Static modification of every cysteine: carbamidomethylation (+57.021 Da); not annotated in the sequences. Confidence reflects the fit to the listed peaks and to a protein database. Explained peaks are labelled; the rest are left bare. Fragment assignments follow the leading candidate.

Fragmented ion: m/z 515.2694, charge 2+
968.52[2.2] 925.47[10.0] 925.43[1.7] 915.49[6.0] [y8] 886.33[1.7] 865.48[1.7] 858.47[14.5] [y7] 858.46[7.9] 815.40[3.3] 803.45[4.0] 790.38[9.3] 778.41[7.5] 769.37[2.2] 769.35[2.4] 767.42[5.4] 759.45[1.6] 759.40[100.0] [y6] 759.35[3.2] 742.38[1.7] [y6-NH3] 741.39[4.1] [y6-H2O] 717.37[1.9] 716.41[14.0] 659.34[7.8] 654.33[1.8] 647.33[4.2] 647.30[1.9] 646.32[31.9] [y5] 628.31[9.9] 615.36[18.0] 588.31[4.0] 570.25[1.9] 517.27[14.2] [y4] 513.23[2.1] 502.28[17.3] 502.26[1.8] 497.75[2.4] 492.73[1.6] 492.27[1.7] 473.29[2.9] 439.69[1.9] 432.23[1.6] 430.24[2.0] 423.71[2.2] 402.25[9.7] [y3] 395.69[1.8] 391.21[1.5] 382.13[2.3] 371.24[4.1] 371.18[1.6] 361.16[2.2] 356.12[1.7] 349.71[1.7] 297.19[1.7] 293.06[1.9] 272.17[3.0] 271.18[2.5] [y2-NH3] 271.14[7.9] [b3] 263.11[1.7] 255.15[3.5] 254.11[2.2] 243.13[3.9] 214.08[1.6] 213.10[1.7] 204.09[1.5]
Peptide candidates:
1. NGVLEDNLR (0.99)
Mods: none | Share of listed intensity explained: 48% | Bonds covered: 6 of 8 | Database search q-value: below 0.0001 | Precursor neutral mass: 1028.524 Da | Order not fixed by the main ion series: N7-R9

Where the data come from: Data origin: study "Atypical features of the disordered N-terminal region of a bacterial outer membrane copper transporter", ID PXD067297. The sample was obtained from Caulobacter vibrioides NA1000. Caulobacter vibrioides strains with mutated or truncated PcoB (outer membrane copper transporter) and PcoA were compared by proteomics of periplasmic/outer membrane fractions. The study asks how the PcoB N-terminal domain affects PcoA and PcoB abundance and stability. Conditions of this sample: strain: NA1000; medium: PYE. Proteins were subjected to digestion with trypsin. The experiment used timsTOF Pro as its mass spectrometer.